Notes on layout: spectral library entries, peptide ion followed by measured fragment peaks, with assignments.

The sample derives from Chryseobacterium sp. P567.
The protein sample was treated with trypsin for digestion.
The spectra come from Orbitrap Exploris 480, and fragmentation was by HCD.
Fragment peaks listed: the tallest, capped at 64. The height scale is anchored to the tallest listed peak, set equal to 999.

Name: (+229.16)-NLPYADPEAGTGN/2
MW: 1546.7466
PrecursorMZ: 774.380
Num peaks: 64
133.061 149 y1
159.076 68
173.056 88 y2-NH3
173.149 71
190.082 166 y2
199.108 84
202.078 341
227.102 212
230.170 990 whole tag
277.678 72
291.130 73 y3
298.140 113 PEA internal
301.243 55
315.259 222
329.238 109
330.141 103 y4-H2O
343.254 248
344.213 196 b1
376.276 338
401.179 54 y5-H2O
429.302 128 a2
457.297 471 b2
472.297 261
477.325 63
500.769 75
518.295 55
543.334 111
546.290 241
554.349 65 b3
574.376 999
617.364 211
645.285 52 y7
645.357 286
657.376 133
687.463 95
705.431 66
717.411 197 b4
730.423 83
746.405 404
751.955 80
758.424 112
759.427 136
760.446 57
764.964 104
765.461 195
788.442 206 b5
815.443 76
841.459 109
842.462 145
859.471 228
860.473 304
890.555 62
903.476 980 b6
945.563 82
954.545 79
955.546 157
972.555 147
973.557 320
1075.640 67
1129.570 129 b8
1204.677 97
1389.807 164
1390.800 164
1392.814 189
Posterior probability: 0.99

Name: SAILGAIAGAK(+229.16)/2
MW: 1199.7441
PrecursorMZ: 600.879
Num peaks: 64
110.071 170
120.081 48
136.076 23
157.133 54 AI-CO internal
159.076 117 b2
171.113 62 LG internal
183.113 23
185.092 24
185.128 45 AI internal
197.128 32
198.087 26
199.180 42 IL-CO internal
202.078 65
216.098 18
227.139 107
227.176 25 IL internal
230.170 179 whole tag
242.150 145 LGA internal
254.150 41 b3-H2O
269.124 60
272.161 327 b3
284.197 40 ILG internal
287.135 65
298.176 45
301.187 19
310.213 22
311.172 92
313.187 67 GAIA internal
327.239 66
329.182 72
340.224 22
343.197 18
355.199 26
355.234 56 AILG internal
367.234 25 b4-H2O
372.224 59
376.276 314 y1
381.249 21
382.209 113
385.245 24 b4
397.245 23
400.219 184
411.262 18
414.272 35 a5
424.256 77 b5-H2O
426.270 29
442.266 49 b5
447.313 176 y2
450.271 23
467.297 19
468.282 42
471.257 24
473.328 70
485.308 80 a6
495.293 102 b6-H2O
504.334 872 y3
513.303 127 b6
546.382 19
575.371 999 y4
688.456 407 y5
745.475 20
759.493 158 y6
816.513 489 y7
929.597 116 y8
Posterior probability: 0.99

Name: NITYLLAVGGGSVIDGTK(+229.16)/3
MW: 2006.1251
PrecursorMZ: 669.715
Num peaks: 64
120.081 42
136.076 102 immonium Y
141.102 63
155.118 78
159.092 37
175.119 58
183.113 91
184.071 39
185.128 44 LA internal
185.165 51
200.139 603 a2
201.124 43 ID-CO internal
202.077 132
227.175 46 LL internal
228.134 304 b2
229.118 56 ID internal
230.170 206 whole tag
237.123 70 TY-CO internal
241.093 113
259.104 50 GGGS internal
265.118 129 TY internal
277.154 69 YL internal
298.213 47 LLA internal
311.171 252 b3-H2O
312.170 65
323.136 40
329.182 101 b3
330.178 48
340.162 107
358.173 65
360.192 52 ITY-H2O internal
361.197 120
376.276 400 y1
378.203 114 ITY internal
390.240 37 YLL internal
459.314 44 y2-H2O
474.234 134 b4-H2O
476.238 259
477.323 180 y2
491.286 36 ITYL internal
492.247 80 b4
516.334 133 y3-H2O
534.345 960 y3
544.314 43
562.323 48
588.301 37 b5-NH3
605.329 126 b5
631.361 218 y4-H2O
649.372 999 y4
659.343 42
701.390 40 b6-NH3
718.414 86 b6
744.445 162 y5-H2O
762.455 555 y5
766.862 272
771.440 38 b7-H2O
772.424 74 b7-NH3
789.451 112 b7
829.420 38
861.524 69 y6
871.499 36 b8-NH3
888.518 49 b8
1101.609 63 y10-H2O
1119.624 88 y10
Posterior probability: 0.99